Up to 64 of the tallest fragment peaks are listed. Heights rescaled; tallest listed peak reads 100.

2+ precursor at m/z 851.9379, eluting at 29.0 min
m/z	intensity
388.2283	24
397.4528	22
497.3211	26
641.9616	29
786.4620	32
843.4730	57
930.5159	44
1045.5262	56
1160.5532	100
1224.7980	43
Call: VTLTQDDSGPTTVNVR
Assignment confidence: 90%
Elemental formula: C70H119N21O28
Precursor mass error: +4.6 ppm
Explained intensity: 72%
Cleavages seen: 6 of 15
Observed mass: 1701.861 Da
Peptide ends: one end was not made by the enzyme
Order taken from the database: V1-Q5, P10-V13, N14-R16
Fragment assignments:
388.23 y3
786.46 y7
843.47 y8
930.52 y9
1045.53 y10
1160.55 y11

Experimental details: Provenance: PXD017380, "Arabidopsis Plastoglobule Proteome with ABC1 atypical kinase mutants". The analysed material came from Arabidopsis thaliana. The sample: strain: Col-0; time: 2.5 weeks growth; medium: soil, 16 hour photoperiod. Peptides were generated by digestion with trypsin. Instrument for these spectra: Q Exactive.